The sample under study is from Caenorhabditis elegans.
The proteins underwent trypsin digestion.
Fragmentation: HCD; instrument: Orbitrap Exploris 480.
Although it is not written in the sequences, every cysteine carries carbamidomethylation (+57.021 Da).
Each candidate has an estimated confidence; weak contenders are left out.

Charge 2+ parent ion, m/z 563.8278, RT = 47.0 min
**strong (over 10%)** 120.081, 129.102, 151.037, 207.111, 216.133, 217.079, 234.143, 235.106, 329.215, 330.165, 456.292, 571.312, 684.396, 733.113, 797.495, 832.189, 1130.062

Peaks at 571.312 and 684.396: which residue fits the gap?
The observed gap, 113.084, agrees with the residue mass of leucine or isoleucine (L/I), 113.084.

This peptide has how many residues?
Peptide length = 10 residues.

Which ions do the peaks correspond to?
217.08 [b2] | 330.17 [b3] | 456.29 [y4] | 571.31 [y5] | 684.40 [y6] | 797.50 [y7]

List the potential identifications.
TDLLLDPAIR, 99%

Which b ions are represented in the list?
b2 and b3.

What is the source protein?
ER membrane protein complex subunit 3 (emc-3, Q9U1X6), residues 2 to 11.